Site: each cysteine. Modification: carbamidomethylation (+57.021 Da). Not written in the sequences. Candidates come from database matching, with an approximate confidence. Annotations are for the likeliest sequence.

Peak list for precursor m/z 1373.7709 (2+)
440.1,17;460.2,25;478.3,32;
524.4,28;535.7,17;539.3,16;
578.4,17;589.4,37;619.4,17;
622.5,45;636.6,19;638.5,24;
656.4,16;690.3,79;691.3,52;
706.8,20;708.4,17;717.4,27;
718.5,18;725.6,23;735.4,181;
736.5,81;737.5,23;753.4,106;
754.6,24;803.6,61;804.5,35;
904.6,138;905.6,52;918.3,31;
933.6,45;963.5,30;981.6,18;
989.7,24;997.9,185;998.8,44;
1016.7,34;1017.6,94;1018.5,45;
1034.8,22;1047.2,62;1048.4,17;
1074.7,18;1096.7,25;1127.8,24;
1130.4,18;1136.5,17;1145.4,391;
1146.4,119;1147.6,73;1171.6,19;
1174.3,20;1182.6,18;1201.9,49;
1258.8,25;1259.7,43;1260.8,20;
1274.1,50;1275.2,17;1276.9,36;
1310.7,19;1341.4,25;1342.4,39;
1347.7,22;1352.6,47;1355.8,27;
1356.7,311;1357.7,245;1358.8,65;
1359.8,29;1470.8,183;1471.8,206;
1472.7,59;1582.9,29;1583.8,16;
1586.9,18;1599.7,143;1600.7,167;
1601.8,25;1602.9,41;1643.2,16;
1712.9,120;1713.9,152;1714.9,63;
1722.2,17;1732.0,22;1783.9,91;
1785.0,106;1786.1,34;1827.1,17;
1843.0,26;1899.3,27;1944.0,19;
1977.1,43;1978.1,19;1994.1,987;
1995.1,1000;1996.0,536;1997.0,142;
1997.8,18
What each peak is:
- 460.2: y3 +WVR
- 589.4: y4 +E
- 690.3: y5 +T
- 904.6: y7 +TL
- 1017.6: y8 +L
- 1259.7: y10 +IE
- 1356.7: y11 +P
- 1470.8: y12 +N
- 1599.7: y13 +E
- 1712.9: y14 +L
- 1783.9: y15 +A
- 1994.1: y17 +PL
- 997.9: y17++
- 1047.2: y18++ +V
- 1096.7: y19++ +V
- 1145.4: y20++ +P
- 753.4: b8
- 963.5: b10 +PL
- 1276.9: b13 +ALE
- 1600.7: b16 +NPI
- 1843.0: b18 +EL
- 1944.0: b19 +T
- 1977.1: y17-NH3
- 735.4: b8-H2O
- 1016.7: b11-H2O
- 1258.8: b13-H2O
- 1582.9: b16-H2O
- 725.6: a8
- 736.5: b8-H2O 13C
- 754.6: b8 13C
- 905.6: y7 13C
- 1018.5: y8 13C
- 1260.8: y10 13C
- 1357.7: y11 13C
- 1471.8: y12 13C
- 1601.8: b16 13C
- 1713.9: y14 13C
- 1785.0: y15 13C
- 1978.1: y17-NH3 13C
- 1995.1: y17 13C
ID: SLGSLPVVPLALENPIELTLTEWVR
Posterior probability: 99%
Modified residues: none
Calculated mass: 2745.5317 Da
Precursor error: -1.6 ppm
Backbone bonds with an ion: 17 of 24
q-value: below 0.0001

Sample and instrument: Enzyme: trypsin. Spectra were acquired on LTQ Orbitrap Velos. Fragment m/z values are accurate only to about 0.5.